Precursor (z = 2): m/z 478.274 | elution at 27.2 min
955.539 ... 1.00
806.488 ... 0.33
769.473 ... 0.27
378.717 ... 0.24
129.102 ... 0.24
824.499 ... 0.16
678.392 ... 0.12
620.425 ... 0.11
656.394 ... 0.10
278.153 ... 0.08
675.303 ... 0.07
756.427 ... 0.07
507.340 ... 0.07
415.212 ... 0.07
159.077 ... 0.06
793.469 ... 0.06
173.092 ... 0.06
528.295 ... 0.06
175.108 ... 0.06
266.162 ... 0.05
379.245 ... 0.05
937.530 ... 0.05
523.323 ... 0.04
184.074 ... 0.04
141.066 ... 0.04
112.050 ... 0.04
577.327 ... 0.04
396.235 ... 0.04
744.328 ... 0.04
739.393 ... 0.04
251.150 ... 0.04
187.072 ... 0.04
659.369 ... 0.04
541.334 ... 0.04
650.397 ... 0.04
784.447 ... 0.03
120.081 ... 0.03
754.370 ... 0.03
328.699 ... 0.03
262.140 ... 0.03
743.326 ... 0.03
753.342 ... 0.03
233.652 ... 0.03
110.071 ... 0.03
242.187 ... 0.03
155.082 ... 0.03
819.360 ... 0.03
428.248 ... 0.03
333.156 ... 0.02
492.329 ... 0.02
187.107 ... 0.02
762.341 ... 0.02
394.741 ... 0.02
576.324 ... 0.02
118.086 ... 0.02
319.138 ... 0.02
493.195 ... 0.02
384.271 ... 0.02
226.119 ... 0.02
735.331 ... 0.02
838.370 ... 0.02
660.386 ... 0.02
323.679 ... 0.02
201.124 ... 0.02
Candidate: GEIKIHKM
Assignment confidence: near certain, 99%
Runners-up: none found
Mods: none
Elemental formula: C42H74N12O11S
Calculated monoisotopic mass: 954.5321 Da
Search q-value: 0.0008
Protein: LIM domain and actin-binding protein 1 (LIMA1, Q9UHB6)
Taxon: Homo sapiens
Order not shown by the fragments: G1-E2
Fragment annotation: 278.153 y2; 415.212 y3; 528.295 y4; 656.394 y5; 328.699 y5 2+; 769.473 y6; 187.072 b2; 428.248 b4; 541.334 b5; 678.392 b6; 806.488 b7; 523.323 b5-H2O; 660.386 b6-H2O; 394.741 b7-H2O 2+; 159.077 a2; 650.397 a6; 955.539 precursor; 379.245 int KIH; 492.329 int IKIH; 507.340 int KIHK; 110.071 Imm-H

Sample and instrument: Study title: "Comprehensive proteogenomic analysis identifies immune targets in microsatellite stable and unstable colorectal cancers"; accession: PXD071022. The biological material was derived from Homo sapiens. Sample details: material: primary tumor tissue (colon); clinical group: colorectal adenocarcinoma; extract: HLA class I peptides (W6/32 immunoprecipitation). The workflow contained no protease digestion step. Instrument used: Orbitrap Ascend.